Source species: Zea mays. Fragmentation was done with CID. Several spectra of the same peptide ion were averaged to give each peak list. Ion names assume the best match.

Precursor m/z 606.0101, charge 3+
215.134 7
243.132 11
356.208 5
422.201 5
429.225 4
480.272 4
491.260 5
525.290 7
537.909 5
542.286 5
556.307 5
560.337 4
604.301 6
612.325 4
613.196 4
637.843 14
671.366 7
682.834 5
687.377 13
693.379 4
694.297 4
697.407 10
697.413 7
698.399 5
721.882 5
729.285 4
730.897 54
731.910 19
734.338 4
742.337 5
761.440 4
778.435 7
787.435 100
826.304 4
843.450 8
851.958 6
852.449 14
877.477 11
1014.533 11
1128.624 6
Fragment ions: y4+ 480.272, y7+ +HFL 877.477, y8+ +H 1014.533, y10++ +FL 637.843, y11++ +V 687.377, y12++ +S 730.897, y13++ +I 787.435, y13+++ 525.290, y14++ +E 851.958, b2+ +LE 243.132, b3+ +I 356.208, b10++ 612.325, y12-H2O++ 721.882, y13-H2O++ 778.435, y14-NH3++ 843.450, b6-H2O+ 671.366, a2+ 215.134, int EISV 429.225
Top candidate: LEISVFLHHFLLGYK
Conf.: near certain
Other possibilities: -
Mods: none
Formula: C90H134N20O20
Matched intensity: 67%
Cleavages seen: 9 of 14
Protein match: Cytochrome P450 88A1 (CYP88A1, Q43246)
Position in protein: 474-488
Organism: Zea mays
Order not shown by the fragments: F6-L7, H9-F10, L12-K15